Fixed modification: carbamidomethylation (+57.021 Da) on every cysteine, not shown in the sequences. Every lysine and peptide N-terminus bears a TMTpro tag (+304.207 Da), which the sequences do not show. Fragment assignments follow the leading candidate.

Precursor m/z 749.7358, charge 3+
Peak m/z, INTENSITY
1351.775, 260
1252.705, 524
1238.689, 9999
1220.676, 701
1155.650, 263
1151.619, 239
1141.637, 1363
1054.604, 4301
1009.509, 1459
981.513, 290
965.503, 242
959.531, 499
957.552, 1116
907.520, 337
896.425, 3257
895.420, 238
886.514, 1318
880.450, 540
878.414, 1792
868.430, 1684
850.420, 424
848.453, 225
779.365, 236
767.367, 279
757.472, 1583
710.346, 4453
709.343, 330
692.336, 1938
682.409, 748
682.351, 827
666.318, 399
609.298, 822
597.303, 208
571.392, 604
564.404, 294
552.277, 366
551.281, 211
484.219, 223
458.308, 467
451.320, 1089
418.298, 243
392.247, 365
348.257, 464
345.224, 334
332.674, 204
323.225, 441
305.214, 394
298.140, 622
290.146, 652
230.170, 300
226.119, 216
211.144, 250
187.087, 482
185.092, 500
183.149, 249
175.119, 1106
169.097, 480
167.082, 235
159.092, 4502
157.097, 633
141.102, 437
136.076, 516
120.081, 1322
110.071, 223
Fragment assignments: 175.119 = y1; 345.224 = y3; 458.308 = y4; 571.392 = y5; 757.472 = y6; 886.514 = y7; 957.552 = y8; 1054.604 = y9; 1141.637 = y10; 1238.689 = y11; 1351.775 = y12; 392.247 = b1; 552.277 = b2; 609.298 = b3; 710.346 = b4; 896.425 = b5; 1009.509 = b6; 1220.676 = y11-H2O; 692.336 = b4-H2O; 878.414 = b5-H2O; 682.351 = a4; 868.430 = a5; 981.513 = a6; 141.102 = internal-PA-CO; 157.097 = internal-PS-CO; 167.082 = internal-PS-H2O; 169.097 = internal-PA; 183.149 = internal-LP-CO; 185.092 = internal-PS; 211.144 = internal-LP; 298.140 = internal-PAE; 484.219 = internal-PAEW; 597.303 = internal-PAEWL; 159.092 = W immonium; 305.214 = whole tag
Best hit: SCGTWLPSPAEWLLAVR, 99%
Modifications: only the fixed ones
Chemical formula: C97[13C]7H160N24[15N]2O27S
Theoretical neutral mass: 2246.1842 Da
Precursor error: +0.6 ppm
Observed mass: 2246.186 Da
Peptide ends: one end was not made by the enzyme
Order taken from the database: A15-V16

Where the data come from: The biological material was derived from Rattus norvegicus. Experimental condition: material: hippocampus; time: young adult (8 weeks old at start); tmt mix: ethanol gavage and water gavage rats; fraction: 20. The peptides come from proteins digested with trypsin. Run on Q Exactive HF.